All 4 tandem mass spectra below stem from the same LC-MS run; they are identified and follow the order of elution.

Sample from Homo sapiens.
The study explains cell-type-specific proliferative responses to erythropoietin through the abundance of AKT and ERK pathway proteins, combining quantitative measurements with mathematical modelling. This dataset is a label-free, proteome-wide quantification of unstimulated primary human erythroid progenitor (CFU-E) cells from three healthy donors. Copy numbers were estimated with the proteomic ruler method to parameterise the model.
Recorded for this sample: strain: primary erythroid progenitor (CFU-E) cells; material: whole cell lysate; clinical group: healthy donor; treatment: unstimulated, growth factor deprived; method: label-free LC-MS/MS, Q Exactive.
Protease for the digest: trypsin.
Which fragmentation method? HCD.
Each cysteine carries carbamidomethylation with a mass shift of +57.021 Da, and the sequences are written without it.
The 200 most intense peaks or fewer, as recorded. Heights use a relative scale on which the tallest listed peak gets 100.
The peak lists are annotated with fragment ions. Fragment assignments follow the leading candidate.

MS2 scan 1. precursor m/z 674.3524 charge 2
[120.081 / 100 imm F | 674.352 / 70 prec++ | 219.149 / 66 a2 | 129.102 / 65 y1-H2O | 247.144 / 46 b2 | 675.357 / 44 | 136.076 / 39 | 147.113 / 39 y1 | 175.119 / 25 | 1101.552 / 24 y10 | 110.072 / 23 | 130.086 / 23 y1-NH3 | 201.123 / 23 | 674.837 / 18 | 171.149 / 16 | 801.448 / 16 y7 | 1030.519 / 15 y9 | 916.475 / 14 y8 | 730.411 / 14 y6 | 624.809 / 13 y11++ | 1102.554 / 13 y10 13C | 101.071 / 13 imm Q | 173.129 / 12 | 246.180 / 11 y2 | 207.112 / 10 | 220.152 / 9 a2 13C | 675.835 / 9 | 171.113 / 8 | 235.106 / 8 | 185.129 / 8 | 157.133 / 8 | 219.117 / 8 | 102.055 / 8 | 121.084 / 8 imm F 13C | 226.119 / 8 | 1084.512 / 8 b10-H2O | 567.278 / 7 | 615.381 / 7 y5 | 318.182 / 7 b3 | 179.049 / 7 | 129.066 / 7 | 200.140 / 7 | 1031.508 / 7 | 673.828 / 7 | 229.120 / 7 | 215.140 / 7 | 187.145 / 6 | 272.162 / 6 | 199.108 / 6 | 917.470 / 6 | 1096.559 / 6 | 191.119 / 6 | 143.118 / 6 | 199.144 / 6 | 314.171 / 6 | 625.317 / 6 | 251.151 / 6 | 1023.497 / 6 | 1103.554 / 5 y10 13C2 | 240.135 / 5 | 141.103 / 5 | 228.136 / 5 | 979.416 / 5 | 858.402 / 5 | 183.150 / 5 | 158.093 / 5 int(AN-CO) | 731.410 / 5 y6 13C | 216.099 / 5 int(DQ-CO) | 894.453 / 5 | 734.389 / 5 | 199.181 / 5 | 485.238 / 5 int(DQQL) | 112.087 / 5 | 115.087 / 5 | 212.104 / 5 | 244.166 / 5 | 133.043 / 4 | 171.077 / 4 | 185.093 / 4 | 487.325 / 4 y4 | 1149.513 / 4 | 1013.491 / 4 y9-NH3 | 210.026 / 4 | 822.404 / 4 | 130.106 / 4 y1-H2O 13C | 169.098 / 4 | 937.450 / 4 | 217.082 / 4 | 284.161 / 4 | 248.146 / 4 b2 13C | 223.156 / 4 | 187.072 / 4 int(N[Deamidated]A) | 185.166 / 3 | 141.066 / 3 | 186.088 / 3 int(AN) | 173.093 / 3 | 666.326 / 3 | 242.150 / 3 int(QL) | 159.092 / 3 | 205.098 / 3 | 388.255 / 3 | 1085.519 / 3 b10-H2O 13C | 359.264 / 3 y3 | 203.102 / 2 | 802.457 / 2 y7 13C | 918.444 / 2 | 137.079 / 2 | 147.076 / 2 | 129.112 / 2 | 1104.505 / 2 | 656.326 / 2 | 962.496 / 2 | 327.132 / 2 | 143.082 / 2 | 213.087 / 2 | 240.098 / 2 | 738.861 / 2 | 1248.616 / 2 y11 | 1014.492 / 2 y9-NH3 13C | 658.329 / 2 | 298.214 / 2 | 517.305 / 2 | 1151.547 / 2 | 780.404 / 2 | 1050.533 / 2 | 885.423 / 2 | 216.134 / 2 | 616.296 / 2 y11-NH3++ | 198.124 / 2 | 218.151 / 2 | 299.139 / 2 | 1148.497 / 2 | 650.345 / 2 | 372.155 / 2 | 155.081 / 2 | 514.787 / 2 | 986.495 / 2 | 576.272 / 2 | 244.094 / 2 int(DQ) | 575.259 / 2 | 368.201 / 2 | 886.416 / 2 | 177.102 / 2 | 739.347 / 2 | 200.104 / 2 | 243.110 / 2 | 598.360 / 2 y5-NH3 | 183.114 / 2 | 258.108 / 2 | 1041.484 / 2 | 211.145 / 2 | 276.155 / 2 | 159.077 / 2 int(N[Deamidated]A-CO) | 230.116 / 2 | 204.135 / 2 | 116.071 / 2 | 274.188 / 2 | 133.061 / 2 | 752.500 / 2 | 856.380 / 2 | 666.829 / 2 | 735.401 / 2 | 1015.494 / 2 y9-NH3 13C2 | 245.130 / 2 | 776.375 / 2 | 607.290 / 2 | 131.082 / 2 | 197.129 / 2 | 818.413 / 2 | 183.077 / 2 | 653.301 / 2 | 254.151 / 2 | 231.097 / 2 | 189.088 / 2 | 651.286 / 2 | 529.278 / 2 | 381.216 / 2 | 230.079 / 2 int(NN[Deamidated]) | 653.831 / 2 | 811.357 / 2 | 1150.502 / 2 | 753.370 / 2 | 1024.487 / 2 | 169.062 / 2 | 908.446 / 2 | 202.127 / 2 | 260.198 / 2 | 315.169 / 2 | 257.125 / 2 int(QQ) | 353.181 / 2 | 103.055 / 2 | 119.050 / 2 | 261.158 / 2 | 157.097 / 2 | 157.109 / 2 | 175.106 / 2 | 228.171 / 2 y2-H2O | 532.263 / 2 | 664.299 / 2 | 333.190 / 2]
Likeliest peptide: VFANN[Deamidated]ADQQLVK (98%)
Mods: deamidation on N5; Chemical formula: C59H94N16O20; Calculated mass: 1346.6830 Da; Error: +5.4 ppm; Bond coverage: 11 of 11; Protein's organism: Homo sapiens; Residues whose order the peaks leave open: none

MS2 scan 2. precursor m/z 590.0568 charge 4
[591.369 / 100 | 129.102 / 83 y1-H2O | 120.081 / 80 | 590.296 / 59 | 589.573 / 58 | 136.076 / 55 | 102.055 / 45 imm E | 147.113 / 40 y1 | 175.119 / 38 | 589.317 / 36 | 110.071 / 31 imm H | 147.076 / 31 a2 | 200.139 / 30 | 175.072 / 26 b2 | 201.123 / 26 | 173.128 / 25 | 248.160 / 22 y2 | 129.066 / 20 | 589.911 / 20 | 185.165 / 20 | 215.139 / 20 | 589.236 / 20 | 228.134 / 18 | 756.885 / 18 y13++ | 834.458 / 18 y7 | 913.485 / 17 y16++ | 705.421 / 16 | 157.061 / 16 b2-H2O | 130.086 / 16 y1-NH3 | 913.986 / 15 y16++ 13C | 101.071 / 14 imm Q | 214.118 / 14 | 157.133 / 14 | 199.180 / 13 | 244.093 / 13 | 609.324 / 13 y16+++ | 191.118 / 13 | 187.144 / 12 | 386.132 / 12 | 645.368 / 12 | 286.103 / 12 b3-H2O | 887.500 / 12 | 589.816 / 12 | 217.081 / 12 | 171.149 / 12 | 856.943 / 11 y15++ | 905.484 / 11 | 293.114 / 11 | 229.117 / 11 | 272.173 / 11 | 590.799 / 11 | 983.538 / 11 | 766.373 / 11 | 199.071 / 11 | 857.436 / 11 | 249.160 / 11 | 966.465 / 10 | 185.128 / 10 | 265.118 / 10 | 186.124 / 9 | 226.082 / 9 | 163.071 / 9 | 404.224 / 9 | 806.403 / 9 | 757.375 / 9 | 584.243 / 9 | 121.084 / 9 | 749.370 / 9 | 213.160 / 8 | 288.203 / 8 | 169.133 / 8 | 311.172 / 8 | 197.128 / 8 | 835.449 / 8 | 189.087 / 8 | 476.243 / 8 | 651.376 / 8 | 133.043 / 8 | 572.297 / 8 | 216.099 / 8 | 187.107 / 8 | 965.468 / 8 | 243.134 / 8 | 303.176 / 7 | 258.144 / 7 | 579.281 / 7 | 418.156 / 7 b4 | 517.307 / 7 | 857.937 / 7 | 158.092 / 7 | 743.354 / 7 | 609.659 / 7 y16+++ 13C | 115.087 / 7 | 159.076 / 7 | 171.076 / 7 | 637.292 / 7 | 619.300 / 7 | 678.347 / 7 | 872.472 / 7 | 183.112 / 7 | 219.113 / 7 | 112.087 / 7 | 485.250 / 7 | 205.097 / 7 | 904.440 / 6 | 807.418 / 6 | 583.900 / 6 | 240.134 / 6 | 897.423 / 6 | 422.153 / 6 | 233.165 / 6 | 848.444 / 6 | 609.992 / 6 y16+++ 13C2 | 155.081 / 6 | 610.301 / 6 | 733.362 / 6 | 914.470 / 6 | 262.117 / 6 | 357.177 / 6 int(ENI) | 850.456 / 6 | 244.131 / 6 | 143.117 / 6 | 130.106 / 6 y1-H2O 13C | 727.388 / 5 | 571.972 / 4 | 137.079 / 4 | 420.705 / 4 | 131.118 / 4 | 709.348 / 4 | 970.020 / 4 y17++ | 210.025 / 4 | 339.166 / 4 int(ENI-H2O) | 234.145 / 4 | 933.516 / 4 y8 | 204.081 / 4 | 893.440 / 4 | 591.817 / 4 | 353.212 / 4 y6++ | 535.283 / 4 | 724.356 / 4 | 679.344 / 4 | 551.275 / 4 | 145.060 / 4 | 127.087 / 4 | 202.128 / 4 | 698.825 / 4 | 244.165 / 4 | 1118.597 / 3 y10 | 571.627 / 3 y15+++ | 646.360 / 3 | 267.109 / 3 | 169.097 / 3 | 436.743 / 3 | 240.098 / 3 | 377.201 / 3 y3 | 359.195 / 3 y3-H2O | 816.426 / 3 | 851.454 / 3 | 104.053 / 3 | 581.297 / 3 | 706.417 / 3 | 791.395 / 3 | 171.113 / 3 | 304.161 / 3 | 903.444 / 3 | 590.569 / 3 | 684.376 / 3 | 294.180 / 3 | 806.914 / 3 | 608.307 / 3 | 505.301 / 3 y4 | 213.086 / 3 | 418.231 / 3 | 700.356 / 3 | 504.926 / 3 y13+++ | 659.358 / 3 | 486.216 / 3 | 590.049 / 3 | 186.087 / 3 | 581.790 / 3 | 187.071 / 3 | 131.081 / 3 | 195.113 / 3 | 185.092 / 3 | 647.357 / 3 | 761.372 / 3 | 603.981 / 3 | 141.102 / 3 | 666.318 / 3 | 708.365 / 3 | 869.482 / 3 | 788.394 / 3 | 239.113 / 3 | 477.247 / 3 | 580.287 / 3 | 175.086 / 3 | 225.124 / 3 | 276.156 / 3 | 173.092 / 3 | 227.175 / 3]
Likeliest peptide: SSENILTVHEQANVESLKETK as its M+1 isotope (90%)
Mods: none; Chemical formula: C99H166N28O38; Calculated mass: 2355.1918 Da; Bond coverage: 13 of 20; Protein's organism: Homo sapiens; Residues whose order the peaks leave open: E3-N4, T7-V8, H9-Q11, A12-N13, S16-L17

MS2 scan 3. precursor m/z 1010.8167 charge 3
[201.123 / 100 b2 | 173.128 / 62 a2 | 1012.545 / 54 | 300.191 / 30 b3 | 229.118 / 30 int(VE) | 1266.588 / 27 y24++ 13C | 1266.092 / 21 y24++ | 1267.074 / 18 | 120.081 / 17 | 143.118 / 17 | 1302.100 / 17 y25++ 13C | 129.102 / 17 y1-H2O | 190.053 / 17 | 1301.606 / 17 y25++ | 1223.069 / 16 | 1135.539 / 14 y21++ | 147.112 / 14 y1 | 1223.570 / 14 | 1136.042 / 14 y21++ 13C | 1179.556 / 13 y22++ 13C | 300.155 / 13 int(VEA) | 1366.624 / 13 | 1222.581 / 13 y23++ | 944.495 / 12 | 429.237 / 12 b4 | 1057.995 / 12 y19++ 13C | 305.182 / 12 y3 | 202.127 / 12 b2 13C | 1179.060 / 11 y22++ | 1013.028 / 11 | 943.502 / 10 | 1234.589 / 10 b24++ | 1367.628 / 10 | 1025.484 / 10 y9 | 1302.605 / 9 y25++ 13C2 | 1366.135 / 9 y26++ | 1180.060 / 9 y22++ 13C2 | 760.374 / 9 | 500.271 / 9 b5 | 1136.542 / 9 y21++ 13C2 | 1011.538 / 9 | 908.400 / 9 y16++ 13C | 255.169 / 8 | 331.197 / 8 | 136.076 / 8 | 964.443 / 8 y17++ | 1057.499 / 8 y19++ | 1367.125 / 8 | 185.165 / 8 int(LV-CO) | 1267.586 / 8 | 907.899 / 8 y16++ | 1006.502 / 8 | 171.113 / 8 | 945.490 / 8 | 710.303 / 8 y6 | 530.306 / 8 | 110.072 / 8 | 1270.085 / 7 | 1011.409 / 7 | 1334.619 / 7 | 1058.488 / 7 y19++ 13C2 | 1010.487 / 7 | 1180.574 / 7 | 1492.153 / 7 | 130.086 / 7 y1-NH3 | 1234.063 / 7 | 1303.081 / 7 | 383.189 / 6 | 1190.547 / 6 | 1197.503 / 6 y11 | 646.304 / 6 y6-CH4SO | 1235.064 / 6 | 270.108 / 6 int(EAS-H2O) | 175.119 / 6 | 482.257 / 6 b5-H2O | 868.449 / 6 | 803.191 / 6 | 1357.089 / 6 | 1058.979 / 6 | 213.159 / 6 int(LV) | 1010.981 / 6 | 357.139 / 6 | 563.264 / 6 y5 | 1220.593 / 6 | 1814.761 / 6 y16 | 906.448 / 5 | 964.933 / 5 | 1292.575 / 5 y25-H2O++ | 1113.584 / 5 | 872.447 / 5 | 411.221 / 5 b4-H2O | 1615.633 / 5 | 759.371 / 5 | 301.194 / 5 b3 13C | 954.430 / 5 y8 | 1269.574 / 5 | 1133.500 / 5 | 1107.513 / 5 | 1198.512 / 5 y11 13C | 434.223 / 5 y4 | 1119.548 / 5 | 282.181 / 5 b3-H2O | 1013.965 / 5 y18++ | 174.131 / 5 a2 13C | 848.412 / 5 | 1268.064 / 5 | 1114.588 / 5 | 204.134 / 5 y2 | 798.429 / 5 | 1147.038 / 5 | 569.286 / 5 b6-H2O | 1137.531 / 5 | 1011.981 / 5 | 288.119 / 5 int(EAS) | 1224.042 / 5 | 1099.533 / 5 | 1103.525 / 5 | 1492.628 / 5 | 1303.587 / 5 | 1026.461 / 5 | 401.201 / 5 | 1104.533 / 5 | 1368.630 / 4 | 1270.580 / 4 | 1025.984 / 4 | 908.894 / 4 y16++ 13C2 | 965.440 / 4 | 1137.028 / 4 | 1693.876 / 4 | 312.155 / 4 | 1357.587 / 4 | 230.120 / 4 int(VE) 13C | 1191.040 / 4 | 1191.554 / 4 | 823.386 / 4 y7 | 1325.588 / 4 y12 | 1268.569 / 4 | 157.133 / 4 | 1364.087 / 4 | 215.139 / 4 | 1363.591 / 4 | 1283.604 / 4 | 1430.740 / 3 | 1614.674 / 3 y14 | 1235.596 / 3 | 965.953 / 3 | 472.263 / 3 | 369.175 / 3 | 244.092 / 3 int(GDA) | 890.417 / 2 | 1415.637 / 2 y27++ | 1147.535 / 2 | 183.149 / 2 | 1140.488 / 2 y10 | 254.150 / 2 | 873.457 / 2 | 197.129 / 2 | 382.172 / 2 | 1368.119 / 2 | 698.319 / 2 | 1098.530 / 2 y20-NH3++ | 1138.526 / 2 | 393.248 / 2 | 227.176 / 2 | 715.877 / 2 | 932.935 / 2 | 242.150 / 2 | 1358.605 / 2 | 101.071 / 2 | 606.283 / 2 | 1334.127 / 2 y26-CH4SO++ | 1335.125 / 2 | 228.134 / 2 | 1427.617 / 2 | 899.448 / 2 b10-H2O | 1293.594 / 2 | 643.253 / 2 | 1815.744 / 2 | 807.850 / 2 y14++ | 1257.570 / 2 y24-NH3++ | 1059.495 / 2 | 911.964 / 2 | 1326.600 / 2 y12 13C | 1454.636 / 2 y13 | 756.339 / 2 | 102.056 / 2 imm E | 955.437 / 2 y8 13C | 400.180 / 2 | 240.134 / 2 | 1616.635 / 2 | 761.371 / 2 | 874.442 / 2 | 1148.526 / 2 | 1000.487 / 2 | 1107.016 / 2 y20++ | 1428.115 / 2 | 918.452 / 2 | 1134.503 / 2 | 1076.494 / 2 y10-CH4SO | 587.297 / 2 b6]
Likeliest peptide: SLVEASSSGVSVLSLCEKGDAMIM[Oxidation]EETGK (99%)
Mods: oxidation on M24; Chemical formula: C124H212N32O49S3; Calculated mass: 3029.4243 Da; Error: +1.3 ppm; Bond coverage: 26 of 28; Protein's organism: Homo sapiens; Residues whose order the peaks leave open: S1-L2, S14-L15

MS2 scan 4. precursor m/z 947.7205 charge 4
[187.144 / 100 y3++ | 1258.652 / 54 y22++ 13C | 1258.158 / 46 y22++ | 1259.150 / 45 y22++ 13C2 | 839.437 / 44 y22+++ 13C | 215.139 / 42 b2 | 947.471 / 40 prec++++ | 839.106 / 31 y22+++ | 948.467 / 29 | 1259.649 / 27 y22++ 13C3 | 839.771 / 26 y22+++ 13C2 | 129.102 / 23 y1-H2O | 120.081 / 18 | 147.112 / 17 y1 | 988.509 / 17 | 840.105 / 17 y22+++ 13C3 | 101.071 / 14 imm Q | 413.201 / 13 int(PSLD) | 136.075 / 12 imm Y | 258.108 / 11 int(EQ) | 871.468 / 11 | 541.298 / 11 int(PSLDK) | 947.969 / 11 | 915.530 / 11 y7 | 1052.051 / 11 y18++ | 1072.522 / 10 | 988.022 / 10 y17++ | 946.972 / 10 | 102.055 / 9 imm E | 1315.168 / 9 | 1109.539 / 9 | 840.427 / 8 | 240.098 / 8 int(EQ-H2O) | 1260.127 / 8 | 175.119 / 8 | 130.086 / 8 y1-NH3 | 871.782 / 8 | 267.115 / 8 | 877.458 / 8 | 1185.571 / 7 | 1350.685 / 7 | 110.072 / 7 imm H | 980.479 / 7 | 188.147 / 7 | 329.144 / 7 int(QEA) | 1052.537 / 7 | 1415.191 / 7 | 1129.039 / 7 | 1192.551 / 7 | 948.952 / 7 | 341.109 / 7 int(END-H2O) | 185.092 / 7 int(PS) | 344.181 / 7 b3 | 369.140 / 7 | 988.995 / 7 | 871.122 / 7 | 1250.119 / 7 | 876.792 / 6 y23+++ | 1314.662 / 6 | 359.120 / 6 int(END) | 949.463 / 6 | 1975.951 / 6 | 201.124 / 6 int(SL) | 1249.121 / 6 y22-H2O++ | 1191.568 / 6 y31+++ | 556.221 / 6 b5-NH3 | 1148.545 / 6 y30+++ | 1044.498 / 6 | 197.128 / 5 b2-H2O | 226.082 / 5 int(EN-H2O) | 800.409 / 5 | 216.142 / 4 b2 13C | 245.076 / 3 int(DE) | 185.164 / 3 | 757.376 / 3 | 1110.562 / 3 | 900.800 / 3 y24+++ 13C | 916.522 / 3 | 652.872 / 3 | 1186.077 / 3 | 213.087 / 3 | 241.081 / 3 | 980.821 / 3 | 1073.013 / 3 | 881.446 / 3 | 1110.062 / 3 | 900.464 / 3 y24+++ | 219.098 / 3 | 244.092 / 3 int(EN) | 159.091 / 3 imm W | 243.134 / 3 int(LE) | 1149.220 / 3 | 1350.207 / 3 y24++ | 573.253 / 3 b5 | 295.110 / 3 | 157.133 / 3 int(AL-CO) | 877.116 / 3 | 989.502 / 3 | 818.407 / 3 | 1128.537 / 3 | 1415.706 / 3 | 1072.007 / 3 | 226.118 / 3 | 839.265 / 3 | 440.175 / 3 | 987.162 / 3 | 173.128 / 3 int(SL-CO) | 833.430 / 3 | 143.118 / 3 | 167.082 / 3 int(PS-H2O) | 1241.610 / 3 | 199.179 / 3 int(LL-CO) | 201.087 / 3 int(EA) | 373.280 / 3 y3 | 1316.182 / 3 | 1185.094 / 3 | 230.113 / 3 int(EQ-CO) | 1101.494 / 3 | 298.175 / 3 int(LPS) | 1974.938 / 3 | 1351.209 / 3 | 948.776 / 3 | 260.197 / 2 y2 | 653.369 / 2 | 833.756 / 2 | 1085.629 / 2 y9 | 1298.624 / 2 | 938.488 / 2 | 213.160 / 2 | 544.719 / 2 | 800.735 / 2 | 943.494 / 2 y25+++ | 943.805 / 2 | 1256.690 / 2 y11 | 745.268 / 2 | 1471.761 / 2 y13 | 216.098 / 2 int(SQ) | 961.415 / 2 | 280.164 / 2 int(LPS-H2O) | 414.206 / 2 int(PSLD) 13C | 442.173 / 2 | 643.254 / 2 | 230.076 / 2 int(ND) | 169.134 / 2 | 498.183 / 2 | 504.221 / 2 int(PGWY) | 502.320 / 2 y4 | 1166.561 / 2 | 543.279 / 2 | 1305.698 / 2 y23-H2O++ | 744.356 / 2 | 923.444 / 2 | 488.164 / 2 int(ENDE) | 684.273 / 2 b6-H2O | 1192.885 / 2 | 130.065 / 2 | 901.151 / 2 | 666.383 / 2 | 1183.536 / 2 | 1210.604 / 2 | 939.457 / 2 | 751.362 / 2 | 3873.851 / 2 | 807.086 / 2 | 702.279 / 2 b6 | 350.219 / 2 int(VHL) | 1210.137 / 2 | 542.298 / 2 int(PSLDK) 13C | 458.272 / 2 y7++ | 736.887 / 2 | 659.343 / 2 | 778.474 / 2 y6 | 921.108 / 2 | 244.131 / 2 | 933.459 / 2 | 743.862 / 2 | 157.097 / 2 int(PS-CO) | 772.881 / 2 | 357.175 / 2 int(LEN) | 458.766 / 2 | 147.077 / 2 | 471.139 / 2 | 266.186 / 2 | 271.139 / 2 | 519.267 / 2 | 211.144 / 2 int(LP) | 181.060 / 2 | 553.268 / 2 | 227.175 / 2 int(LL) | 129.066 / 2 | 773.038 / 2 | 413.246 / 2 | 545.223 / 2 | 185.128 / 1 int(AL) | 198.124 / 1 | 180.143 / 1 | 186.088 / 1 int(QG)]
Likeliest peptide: TLENDEEQEALPSLDKPGWYSQGNAVHLYELLK as its M+1 isotope (90%)
Mods: none; Chemical formula: C169H256N42O57; Calculated mass: 3785.8424 Da; Bond coverage: 19 of 32; Protein's organism: Homo sapiens; Residues whose order the peaks leave open: T1-L2, N4-D5, E7-Q8, P12-D15, P17-Y20, S21-Q22, G23-N24, A25-V26, L28-Y29